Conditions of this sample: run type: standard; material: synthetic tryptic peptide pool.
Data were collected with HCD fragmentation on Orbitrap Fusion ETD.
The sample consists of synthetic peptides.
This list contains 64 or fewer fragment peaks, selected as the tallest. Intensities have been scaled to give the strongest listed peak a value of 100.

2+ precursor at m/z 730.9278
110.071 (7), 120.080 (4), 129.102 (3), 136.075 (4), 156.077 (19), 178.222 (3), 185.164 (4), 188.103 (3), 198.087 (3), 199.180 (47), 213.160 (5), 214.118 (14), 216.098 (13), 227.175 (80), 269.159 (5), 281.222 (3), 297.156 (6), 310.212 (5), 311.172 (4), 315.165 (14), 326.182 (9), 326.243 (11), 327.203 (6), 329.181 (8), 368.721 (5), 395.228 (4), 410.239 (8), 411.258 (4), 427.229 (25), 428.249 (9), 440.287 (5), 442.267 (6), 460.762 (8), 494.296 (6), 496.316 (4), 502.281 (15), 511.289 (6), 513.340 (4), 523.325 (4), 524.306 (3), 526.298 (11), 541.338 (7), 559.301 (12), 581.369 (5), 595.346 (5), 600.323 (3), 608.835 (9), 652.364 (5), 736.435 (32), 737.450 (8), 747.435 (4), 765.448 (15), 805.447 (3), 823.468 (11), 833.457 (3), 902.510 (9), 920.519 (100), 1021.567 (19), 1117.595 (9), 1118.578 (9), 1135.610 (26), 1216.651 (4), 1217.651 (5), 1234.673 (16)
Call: ILVNTPSPLVTGLH (confidence 99%)
Mods: none
Elemental formula: C67H113N17O19
Theoretical neutral mass: 1459.8399 Da
Precursor error: +0.8 ppm
Share of listed intensity explained: 89%
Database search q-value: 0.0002
Cleavage: one end was not made by the enzyme
Identified fragments: {"920.519": "y9", "227.175": "b2", "199.180": "a2", "736.435": "y7", "1135.610": "y11", "427.229": "y4", "1021.567": "y10", "156.077": "y1", "1234.673": "y12", "502.281": "y10-H2O 2+", "315.165": "int VNT", "214.118": "int VN", "216.098": "int NT", "559.301": "y11-H2O 2+", "526.298": "y5", "823.468": "y8", "326.243": "b3", "608.835": "y12-H2O 2+", "326.182": "y3", "1118.578": "y11-NH3", "902.510": "y9-H2O", "1117.595": "y11-H2O", "428.249": "int LVNT", "737.450": "y7 isotope", "460.762": "y9 2+", "110.071": "immonium H", "541.338": "b5", "511.289": "y10 2+", "327.203": "int LVN", "494.296": "int PSPLV", "297.156": "int VNT-H2O", "581.369": "int PLVTGL", "213.160": "int LV", "269.159": "y2", "368.721": "y7 2+", "595.346": "int PSPLVT", "310.212": "int PLV", "440.287": "b4", "1217.651": "y12-NH3", "523.325": "b5-H2O", "395.228": "int PSPL", "185.164": "int LV-CO", "411.258": "int PLVT", "513.340": "a5", "805.447": "b8-NH3", "524.306": "b5-NH3", "188.103": "int NT-CO", "198.087": "int NT-H2O"}